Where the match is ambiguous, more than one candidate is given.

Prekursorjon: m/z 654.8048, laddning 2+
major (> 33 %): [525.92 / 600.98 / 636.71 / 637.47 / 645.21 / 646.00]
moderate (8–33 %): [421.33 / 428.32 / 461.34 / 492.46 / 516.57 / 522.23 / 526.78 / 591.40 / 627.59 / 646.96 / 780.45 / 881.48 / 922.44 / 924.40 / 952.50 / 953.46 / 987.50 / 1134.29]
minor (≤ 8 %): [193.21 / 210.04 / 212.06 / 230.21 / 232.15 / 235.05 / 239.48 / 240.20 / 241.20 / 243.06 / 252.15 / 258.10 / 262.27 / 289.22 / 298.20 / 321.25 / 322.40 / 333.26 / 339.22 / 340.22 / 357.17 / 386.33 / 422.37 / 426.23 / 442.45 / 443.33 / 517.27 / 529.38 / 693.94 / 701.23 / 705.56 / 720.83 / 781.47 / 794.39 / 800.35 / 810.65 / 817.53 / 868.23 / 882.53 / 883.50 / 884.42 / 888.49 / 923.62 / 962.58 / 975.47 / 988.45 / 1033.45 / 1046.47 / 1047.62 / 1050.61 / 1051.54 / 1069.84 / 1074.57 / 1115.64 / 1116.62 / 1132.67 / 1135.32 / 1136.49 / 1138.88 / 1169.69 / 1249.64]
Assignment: (ac)-AGSVATC(cam)QAVM(ox)R - 85%; else none of these - 15%
Modifications: acetylation on the N-terminus, carbamidomethylation on C7 and oxidation on M11; Molecular formula: C51H89N17O19S2; Error: -0.9 ppm; Matched intensity: 34%; Cleavages seen: 7 of 11; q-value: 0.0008; Protein match: Pre-mRNA-processing factor 6 (PRPF6, O94906); Taxon: Homo sapiens; Order taken from the database: A1-S3, C7-Q8, M11-R12
Annotation:
- a3, 230.21
- b3-18, 240.20
- b3, 258.10
- b4-18, 339.22
- b4, 357.17
- y3, 421.33
- y3 13C, 422.37
- b5, 428.32
- y4, 492.46
- b6, 529.38
- precursor-18^2, 646.00
- y6, 780.45
- y6 13C, 781.47
- b8-17, 800.35
- b8, 817.53
- y7, 881.48
- y7 13C, 882.53
- b9, 888.49
- y8, 952.50
- y8 13C, 953.46
- b10, 987.50
- b10 13C, 988.45

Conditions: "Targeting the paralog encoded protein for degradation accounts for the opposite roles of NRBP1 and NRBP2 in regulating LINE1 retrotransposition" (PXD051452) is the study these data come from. The sample originates from Homo sapiens. Peptides were produced with trypsin as the protease. Fragments were measured at unit resolution, so match them within 0.5 m/z.